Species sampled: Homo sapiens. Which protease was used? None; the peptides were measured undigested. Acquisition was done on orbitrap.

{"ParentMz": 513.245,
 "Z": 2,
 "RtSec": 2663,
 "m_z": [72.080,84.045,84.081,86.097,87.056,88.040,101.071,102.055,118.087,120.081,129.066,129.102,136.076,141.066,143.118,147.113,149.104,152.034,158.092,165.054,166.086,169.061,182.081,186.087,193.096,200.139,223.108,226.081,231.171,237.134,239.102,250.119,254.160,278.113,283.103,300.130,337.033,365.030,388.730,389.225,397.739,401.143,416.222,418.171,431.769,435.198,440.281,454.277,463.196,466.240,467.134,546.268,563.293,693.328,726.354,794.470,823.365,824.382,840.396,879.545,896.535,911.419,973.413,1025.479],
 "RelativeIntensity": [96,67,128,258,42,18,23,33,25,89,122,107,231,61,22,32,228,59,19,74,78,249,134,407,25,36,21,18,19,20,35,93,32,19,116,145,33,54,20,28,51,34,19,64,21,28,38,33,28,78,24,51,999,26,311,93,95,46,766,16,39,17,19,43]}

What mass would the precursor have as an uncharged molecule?
(m/z − 1.00728) × 2 = 1024.475 Da.

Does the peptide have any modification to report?
Nope.

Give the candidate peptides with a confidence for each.
GQNYPRSGF
Est. probability: 99%

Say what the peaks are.
immonium Q-NH3 (84.045); immonium N (87.056); immonium Q (101.071); immonium F (120.081); immonium Y (136.076); a2 (158.092); y1 (166.086); b2-NH3 (169.061); b2 (186.087); y2 (223.108); int NY-CO (250.119); int PR (254.160); int NY (278.113); b3-NH3 (283.103); b3 (300.130); a4 (435.198); b4 (463.196); y4 (466.240); y5-NH3 (546.268); y5 (563.293); y6 (726.354); y7-NH3 (823.365); y7 (840.396); precursor (1025.479)

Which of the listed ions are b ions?
b2, b3 and b4.

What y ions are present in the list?
y1, y2, y4, y5, y6 and y7.

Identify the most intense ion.
Assignment for m/z 563.293: y5, i.e. the last 5 residues (PRSGF), charge 1+.

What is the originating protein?
Paired box protein Pax-3 (PAX3, P23760), residues 17 to 25.